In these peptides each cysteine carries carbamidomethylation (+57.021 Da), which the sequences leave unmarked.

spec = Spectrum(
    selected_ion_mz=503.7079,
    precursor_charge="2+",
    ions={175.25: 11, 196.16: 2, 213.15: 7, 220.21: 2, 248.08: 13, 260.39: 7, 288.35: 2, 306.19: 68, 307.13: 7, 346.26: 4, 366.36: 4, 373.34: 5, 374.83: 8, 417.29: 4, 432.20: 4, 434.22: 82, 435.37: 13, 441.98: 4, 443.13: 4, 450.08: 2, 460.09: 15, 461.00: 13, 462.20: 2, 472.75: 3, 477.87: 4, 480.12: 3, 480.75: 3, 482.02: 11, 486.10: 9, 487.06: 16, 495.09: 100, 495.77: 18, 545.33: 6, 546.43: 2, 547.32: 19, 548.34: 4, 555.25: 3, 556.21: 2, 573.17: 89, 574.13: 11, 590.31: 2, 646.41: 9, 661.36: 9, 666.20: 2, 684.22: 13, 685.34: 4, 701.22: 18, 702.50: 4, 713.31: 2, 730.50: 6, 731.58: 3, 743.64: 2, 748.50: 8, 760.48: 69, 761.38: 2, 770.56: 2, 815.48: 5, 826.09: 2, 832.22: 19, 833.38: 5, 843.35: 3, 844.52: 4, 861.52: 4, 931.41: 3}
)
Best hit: [-17.0265]-CDSNLQMR
Posterior probability: 99%
Cleavages seen: 6 of 7
Residues whose order the peaks leave open: C1-D2
Peak assignments:
mz,ion
495.09,prec-H2O^2+
573.17,b5
434.22,y3
306.19,y2
547.32,y4
832.22,b7
701.22,b6
460.09,b4
684.22,b6-NH3
435.37,y3 isotope
175.25,y1
574.13,b5 isotope
661.36,y5
374.83,y6^2+
748.50,y6
833.38,b7 isotope
548.34,y4 isotope
685.34,b6-NH3 isotope
417.29,y3-NH3
555.25,b5-H2O

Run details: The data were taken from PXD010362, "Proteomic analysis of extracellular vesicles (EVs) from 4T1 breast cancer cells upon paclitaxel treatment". Derived from Mus musculus. What were the spectra measured on? LTQ Orbitrap Elite. Expect fragment mass errors of up to 0.5 m/z.